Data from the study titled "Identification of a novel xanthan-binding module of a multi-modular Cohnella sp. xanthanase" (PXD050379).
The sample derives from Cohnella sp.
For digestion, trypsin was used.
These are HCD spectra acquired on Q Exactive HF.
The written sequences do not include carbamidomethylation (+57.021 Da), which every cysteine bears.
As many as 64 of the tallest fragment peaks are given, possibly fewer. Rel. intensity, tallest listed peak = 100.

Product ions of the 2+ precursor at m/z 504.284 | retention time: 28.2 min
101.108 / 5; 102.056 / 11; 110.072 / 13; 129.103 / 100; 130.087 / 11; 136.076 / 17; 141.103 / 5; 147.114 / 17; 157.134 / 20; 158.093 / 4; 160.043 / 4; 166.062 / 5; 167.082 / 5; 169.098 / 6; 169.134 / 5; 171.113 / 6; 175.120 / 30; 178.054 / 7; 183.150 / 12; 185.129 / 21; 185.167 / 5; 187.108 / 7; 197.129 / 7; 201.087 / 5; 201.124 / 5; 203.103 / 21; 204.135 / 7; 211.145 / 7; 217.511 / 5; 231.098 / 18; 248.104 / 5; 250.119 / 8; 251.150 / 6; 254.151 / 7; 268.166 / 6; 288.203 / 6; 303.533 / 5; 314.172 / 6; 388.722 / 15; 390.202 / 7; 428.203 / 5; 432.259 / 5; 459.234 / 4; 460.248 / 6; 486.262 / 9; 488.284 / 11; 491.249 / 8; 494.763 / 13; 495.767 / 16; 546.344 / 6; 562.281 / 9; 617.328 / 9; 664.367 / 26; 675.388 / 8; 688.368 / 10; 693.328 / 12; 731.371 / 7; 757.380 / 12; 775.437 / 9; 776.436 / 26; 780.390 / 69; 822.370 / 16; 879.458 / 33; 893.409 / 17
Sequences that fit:
  KVYEAIER: secure
Mods: none; Elemental formula: C45H74N12O14; Monoisotopic mass: 1006.5447 Da; Explained intensity: 27%; Bonds covered: 5 of 7; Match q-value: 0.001; Neutral mass: 1006.553 Da; Residues whose order the peaks leave open: A5-E7
Peak identities:
175.120  y1 +R
488.284  y4 +AIE
617.328  y5 +E
780.390  y6 +Y
879.458  y7 +V
158.093  y1-NH3
211.145  b2-NH3
101.108  a1
495.767  precursor-NH3 2+
314.172  int EAI
102.056  immonium E
136.076  immonium Y